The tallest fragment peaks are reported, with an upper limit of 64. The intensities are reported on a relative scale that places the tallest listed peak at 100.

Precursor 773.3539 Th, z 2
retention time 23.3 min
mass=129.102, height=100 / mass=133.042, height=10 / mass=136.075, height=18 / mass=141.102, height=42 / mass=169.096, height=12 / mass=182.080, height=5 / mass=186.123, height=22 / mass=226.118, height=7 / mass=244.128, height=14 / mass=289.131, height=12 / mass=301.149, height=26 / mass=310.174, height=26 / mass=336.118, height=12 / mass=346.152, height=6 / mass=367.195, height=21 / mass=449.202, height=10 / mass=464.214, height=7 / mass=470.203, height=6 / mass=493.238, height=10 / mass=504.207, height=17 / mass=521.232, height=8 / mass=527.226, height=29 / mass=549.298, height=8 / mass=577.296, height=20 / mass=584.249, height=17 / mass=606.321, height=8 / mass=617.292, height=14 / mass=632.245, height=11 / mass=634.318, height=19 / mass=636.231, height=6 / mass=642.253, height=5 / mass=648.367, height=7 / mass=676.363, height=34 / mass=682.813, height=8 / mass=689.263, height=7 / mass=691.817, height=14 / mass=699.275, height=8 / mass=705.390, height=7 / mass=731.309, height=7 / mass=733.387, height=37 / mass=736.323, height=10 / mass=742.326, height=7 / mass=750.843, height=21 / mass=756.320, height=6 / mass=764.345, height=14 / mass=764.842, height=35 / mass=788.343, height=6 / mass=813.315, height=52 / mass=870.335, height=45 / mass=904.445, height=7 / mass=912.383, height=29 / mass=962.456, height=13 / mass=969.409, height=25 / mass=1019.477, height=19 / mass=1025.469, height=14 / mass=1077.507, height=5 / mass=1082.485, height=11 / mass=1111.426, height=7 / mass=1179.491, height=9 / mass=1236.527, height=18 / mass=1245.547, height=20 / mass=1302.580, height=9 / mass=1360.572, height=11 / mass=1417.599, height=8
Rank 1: KDGYLVGNDGCKYN, 0.99
Modified residues: none; Mass error: +0.2 ppm; Intensity explained: 52%; Measured neutral mass: 1544.693 Da; Order taken from the database: C11-N14
Fragment annotation:
mz,ion
813.32,y7+
870.34,y8+
733.39,b7+
764.84,precursor-NH3++
676.36,b6+
527.23,y4+
301.15,b3+
969.41,y9+
367.20,b7++
1245.55,y11+
577.30,b5+
1019.48,b10+
136.08,Imm-Y
584.25,y5+
244.13,b2+
764.35,precursor-H2O++
962.46,b9+
289.13,internal GCK
336.12,internal DGY
1082.49,y10+
449.20,internal DGYL
1302.58,y12+
549.30,a5+
699.28,y6+
1417.60,y13+
648.37,a6+
226.12,b2-H2O+
464.21,b4+
705.39,a7+

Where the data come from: Sample conditions: organism: Tityus metuendus; material: crude soluble venom; extract: multi-enzymatic limited digestion (trypsin, Glu-C, chymotrypsin); method: nanoLC-MS/MS, Q Exactive Plus, positive mode, DDA Top12. Which fragmentation method? HCD.